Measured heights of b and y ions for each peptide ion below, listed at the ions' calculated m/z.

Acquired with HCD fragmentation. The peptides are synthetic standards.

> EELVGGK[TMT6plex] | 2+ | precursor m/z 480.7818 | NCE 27
> m/z = 259.09; rel_int = 24; label = b2
> m/z = 295.20; rel_int = 3; label = y4^2+
> m/z = 351.74; rel_int = 3; label = y5^2+
> m/z = 372.18; rel_int = 25; label = b3
> m/z = 376.28; rel_int = 14; label = y1
> m/z = 433.30; rel_int = 14; label = y2
> m/z = 471.24; rel_int = 5; label = b4
> m/z = 490.32; rel_int = 100; label = y3
> m/z = 589.39; rel_int = 29; label = y4
> m/z = 702.47; rel_int = 7; label = y5

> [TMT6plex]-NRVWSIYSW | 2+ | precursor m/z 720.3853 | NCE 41
> m/z = 205.10; rel_int = 92; label = y1
> m/z = 292.13; rel_int = 66; label = y2
> m/z = 344.21; rel_int = 14; label = b1
> m/z = 393.23; rel_int = 20; label = b4^2+
> m/z = 436.75; rel_int = 100; label = b5^2+
> m/z = 493.29; rel_int = 40; label = b6^2+
> m/z = 500.31; rel_int = 34; label = b2
> m/z = 574.82; rel_int = 26; label = b7^2+
> m/z = 599.38; rel_int = 14; label = b3
> m/z = 618.34; rel_int = 8; label = b8^2+
> m/z = 785.46; rel_int = 17; label = b4
> m/z = 872.49; rel_int = 78; label = b5
> m/z = 985.58; rel_int = 34; label = b6
> m/z = 1096.56; rel_int = 20; label = y8
> m/z = 1148.64; rel_int = 6; label = b7
> m/z = 1235.67; rel_int = 3; label = b8

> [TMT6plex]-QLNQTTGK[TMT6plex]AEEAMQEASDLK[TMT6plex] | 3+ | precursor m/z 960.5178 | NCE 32
> m/z = 358.23; rel_int = 39; label = b1
> m/z = 376.28; rel_int = 72; label = y1
> m/z = 471.31; rel_int = 23; label = b2
> m/z = 489.36; rel_int = 100; label = y2
> m/z = 585.36; rel_int = 11; label = b3
> m/z = 604.39; rel_int = 9; label = y3
> m/z = 665.40; rel_int = 30; label = b8^2+
> m/z = 691.42; rel_int = 15; label = y4
> m/z = 700.92; rel_int = 14; label = b9^2+
> m/z = 713.41; rel_int = 17; label = b4
> m/z = 762.46; rel_int = 35; label = y5
> m/z = 765.44; rel_int = 45; label = b10^2+
> m/z = 829.96; rel_int = 51; label = b11^2+
> m/z = 865.48; rel_int = 49; label = b12^2+
> m/z = 891.50; rel_int = 22; label = y6
> m/z = 931.00; rel_int = 27; label = b13^2+
> m/z = 954.51; rel_int = 71; label = y13^2+
> m/z = 983.02; rel_int = 15; label = y14^2+
> m/z = 995.03; rel_int = 24; label = b14^2+
> m/z = 1019.56; rel_int = 20; label = y7
> m/z = 1033.55; rel_int = 11; label = y15^2+
> m/z = 1059.55; rel_int = 31; label = b15^2+
> m/z = 1150.60; rel_int = 13; label = y8
> m/z = 1196.10; rel_int = 62; label = b18^2+
> m/z = 1205.12; rel_int = 11; label = y18^2+
> m/z = 1221.63; rel_int = 10; label = y9
> m/z = 1261.66; rel_int = 23; label = y19^2+

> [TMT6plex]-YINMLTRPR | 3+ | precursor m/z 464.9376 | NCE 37
> m/z = 175.12; rel_int = 33; label = y1
> m/z = 214.64; rel_int = 1; label = y3^2+
> m/z = 265.16; rel_int = 3; label = y4^2+
> m/z = 272.17; rel_int = 33; label = y2
> m/z = 321.71; rel_int = 1; label = y5^2+
> m/z = 387.23; rel_int = 7; label = y6^2+
> m/z = 393.23; rel_int = 42; label = b1
> m/z = 428.27; rel_int = 3; label = y3
> m/z = 444.25; rel_int = 8; label = y7^2+
> m/z = 500.79; rel_int = 19; label = y8^2+
> m/z = 506.32; rel_int = 44; label = b2
> m/z = 529.32; rel_int = 16; label = y4
> m/z = 561.32; rel_int = 5; label = b7^2+
> m/z = 620.36; rel_int = 100; label = b3
> m/z = 642.40; rel_int = 11; label = y5
> m/z = 751.40; rel_int = 27; label = b4
> m/z = 773.45; rel_int = 5; label = y6
> m/z = 864.49; rel_int = 4; label = b5
> m/z = 887.49; rel_int = 10; label = y7
> m/z = 965.53; rel_int = 3; label = b6
> m/z = 1000.57; rel_int = 3; label = y8

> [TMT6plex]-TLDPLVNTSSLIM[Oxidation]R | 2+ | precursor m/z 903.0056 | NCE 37
> m/z = 175.12; rel_int = 12; label = y1
> m/z = 331.22; rel_int = 25; label = b1
> m/z = 444.30; rel_int = 13; label = b2
> m/z = 559.33; rel_int = 100; label = b3
> m/z = 656.38; rel_int = 3; label = b4
> m/z = 769.47; rel_int = 10; label = b5
> m/z = 868.53; rel_int = 8; label = b6
> m/z = 982.58; rel_int = 2; label = b7
> m/z = 1083.62; rel_int = 1; label = b8
> m/z = 1246.68; rel_int = 3; label = y11
> m/z = 1257.69; rel_int = 1; label = b10
> m/z = 1370.77; rel_int = 1; label = b11

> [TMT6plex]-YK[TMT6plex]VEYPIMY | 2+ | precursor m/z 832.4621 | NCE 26
> m/z = 313.12; rel_int = 8; label = y2
> m/z = 489.80; rel_int = 14; label = b4^2+
> m/z = 523.26; rel_int = 13; label = y4
> m/z = 571.34; rel_int = 41; label = b5^2+
> m/z = 619.86; rel_int = 21; label = b6^2+
> m/z = 676.40; rel_int = 100; label = b7^2+
> m/z = 686.32; rel_int = 5; label = y5
> m/z = 741.93; rel_int = 86; label = b8^2+
> m/z = 750.49; rel_int = 2; label = b2
> m/z = 849.56; rel_int = 4; label = b3
> m/z = 978.60; rel_int = 13; label = b4
> m/z = 1141.67; rel_int = 32; label = b5
> m/z = 1271.69; rel_int = 3; label = y8
> m/z = 1351.80; rel_int = 11; label = b7

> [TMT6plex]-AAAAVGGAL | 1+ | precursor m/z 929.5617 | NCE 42
> m/z = 132.10; rel_int = 1; label = y1
> m/z = 203.14; rel_int = 1; label = y2
> m/z = 301.21; rel_int = 60; label = b1
> m/z = 372.24; rel_int = 83; label = b2
> m/z = 443.28; rel_int = 100; label = b3
> m/z = 514.32; rel_int = 49; label = b4
> m/z = 613.39; rel_int = 5; label = b5
> m/z = 670.41; rel_int = 4; label = b6
> m/z = 727.43; rel_int = 2; label = b7

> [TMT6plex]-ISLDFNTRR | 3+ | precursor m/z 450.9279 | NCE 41
> m/z = 166.11; rel_int = 4; label = y2^2+
> m/z = 175.12; rel_int = 98; label = y1
> m/z = 216.64; rel_int = 3; label = y3^2+
> m/z = 273.66; rel_int = 7; label = y4^2+
> m/z = 331.22; rel_int = 4; label = y2
> m/z = 343.25; rel_int = 58; label = b1
> m/z = 347.19; rel_int = 65; label = y5^2+
> m/z = 430.29; rel_int = 100; label = b2
> m/z = 432.27; rel_int = 6; label = y3
> m/z = 461.25; rel_int = 3; label = y7^2+
> m/z = 504.76; rel_int = 8; label = y8^2+
> m/z = 543.37; rel_int = 23; label = b3
> m/z = 546.31; rel_int = 5; label = y4
> m/z = 658.40; rel_int = 74; label = b4
> m/z = 693.38; rel_int = 3; label = y5
> m/z = 805.47; rel_int = 3; label = b5
> m/z = 808.41; rel_int = 3; label = y6
> m/z = 919.51; rel_int = 2; label = b6
> m/z = 1008.52; rel_int = 2; label = y8

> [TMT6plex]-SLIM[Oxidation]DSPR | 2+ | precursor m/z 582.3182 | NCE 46
> m/z = 175.12; rel_int = 57; label = y1
> m/z = 272.17; rel_int = 32; label = y2
> m/z = 317.20; rel_int = 58; label = b1
> m/z = 359.20; rel_int = 100; label = y3
> m/z = 430.29; rel_int = 71; label = b2
> m/z = 474.23; rel_int = 8; label = y4
> m/z = 543.37; rel_int = 39; label = b3
> m/z = 805.43; rel_int = 2; label = b5